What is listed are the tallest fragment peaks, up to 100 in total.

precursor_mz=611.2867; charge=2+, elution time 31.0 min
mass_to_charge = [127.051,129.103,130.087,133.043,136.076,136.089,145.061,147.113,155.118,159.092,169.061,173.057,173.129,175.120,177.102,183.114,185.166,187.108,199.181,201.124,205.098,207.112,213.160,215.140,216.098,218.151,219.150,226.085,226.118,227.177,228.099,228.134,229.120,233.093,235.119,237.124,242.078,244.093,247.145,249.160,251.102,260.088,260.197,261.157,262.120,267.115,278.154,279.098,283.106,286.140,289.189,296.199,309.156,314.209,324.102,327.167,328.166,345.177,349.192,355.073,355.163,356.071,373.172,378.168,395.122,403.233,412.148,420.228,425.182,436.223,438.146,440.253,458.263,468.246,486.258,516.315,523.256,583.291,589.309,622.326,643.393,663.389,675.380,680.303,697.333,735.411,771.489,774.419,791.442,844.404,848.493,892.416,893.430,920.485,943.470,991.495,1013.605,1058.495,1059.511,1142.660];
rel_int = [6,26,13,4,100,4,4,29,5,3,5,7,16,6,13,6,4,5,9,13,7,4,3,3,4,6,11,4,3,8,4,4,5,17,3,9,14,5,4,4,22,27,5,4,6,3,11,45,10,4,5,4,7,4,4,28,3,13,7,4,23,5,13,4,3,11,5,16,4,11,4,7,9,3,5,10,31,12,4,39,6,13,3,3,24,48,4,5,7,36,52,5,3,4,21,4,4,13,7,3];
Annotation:
129.103 → y1-H2O
130.087 → y1-NH3
133.043 → imm C(cam)
136.076 → imm Y
147.113 → y1
251.102 → a2
260.197 → y2
279.098 → b2
378.168 → b3
420.228 → y3
425.182 → int. FNY
438.146 → int. NYC(cam)
583.291 → y4
680.303 → y5-NH3
697.333 → y5
844.404 → y6
943.470 → y7
1058.495 → y8
Ranked matches:
1) YDVFNYC(cam)LK | 99%
Mods: carbamidomethylation on C7
Elemental formula: C57H80N12O16S
Cleavages seen: 8 of 8
Observed mass: 1220.559 Da
Further peaks fit a co-eluting peptide: GDSIILVSSAMK, charge 2, m/z 610.83; its peaks: b2 173.057, b3 260.088, y2 278.154, y3 349.192, b4 373.172, y4 436.223, b5 486.258, y5 523.256, y6 622.326, y7 735.411, y8 848.493

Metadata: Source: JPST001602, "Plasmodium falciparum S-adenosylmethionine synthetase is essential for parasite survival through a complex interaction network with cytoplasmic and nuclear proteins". Sample details: organism: Plasmodium falciparum; strain: NF54; extract: streptavidin pull-down of biotinylated proteins; method: nanoLC-MS/MS Orbitrap Exploris 480 DDA positive mode. Protein cleavage by trypsin. Fragmentation by HCD.